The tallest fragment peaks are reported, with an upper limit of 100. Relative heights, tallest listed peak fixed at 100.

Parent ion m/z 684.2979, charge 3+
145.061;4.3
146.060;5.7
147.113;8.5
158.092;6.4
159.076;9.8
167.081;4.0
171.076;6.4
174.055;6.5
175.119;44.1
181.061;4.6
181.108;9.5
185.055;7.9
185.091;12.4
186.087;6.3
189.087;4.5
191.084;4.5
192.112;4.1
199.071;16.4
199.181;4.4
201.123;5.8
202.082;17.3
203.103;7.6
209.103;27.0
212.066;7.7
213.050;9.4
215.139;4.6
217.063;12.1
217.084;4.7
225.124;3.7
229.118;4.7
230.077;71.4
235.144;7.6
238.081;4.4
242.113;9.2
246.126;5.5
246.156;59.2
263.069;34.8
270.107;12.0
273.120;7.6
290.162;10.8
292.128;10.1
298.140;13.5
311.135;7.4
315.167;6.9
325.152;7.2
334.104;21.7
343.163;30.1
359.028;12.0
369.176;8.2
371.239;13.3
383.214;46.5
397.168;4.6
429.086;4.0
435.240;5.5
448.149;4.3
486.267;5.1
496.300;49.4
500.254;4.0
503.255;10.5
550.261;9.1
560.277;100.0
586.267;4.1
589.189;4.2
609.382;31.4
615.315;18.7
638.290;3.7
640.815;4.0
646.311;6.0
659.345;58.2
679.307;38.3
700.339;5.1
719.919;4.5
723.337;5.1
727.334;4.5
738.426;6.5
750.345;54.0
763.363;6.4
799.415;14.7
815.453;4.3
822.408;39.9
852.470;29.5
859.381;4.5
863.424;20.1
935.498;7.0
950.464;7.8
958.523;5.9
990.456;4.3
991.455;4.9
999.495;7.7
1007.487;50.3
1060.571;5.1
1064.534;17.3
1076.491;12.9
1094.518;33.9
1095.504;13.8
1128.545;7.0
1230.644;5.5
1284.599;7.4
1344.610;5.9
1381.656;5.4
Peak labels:
175.119	y(1)+
246.156	y(2)+
383.214	y(3)+
192.112	y(3)++
496.300	y(4)+
609.382	y(5)+
738.426	y(6)+
852.470	y(7)+
999.495	y(8)+
500.254	y(8)++
1128.545	y(9)+
1344.610	y(11)+
723.337	y(12)++
859.381	y(15)++
263.069	b(2)+
334.104	b(3)+
448.149	b(4)+
158.092	y(1)-NH3+
935.498	y(8)-CH4SO+
750.345	y(13)-NH3++
199.071	b(2)-CH4SO+
270.107	b(3)-CH4SO+
589.189	b(6)-NH3+
273.120	int(ANS)
Candidate peptides:
  M[+15.9949]DANSATSEEM[+15.9949]NEIIHAR [99%]
Modifications: oxidation on M1 and oxidation on M11; Elemental formula: C80H131N25O34S2; Calculated monoisotopic mass: 2049.8732 Da; Mass error: -0.6 ppm; Intensity explained: 33%; Backbone bonds with an ion: 14 of 17; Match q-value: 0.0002; Protein match: Origin recognition complex subunit 3 (ORC3, Q9UBD5); Species: Homo sapiens

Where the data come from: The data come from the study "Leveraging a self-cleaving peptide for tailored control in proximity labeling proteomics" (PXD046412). The origin of the sample is Homo sapiens. Conditions of this sample: material: cells; extract: streptavidin pull-down of biotinylated proteins. The proteins underwent trypsin digestion. The instrument was Q Exactive HF. Fragment peaks have been charge-reduced to 1+ wherever their charge could be determined.